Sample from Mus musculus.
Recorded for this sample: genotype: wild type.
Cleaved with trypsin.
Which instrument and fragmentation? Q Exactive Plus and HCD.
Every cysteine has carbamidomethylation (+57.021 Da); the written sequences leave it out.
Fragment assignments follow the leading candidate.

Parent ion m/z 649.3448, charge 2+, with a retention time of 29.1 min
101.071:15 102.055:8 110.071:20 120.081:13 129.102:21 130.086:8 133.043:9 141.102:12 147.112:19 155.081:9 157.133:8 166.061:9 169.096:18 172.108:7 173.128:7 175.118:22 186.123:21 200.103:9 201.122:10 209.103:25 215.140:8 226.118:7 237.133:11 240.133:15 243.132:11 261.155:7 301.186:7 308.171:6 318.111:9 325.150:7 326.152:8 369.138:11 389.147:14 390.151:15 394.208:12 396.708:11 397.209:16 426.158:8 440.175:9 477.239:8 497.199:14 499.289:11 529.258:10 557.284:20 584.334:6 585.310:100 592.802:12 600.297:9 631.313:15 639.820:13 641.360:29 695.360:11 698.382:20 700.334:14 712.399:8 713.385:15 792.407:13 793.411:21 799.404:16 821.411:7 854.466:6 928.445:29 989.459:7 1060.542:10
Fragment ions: none
First choice: not identified
Precursor neutral mass: 1296.675 Da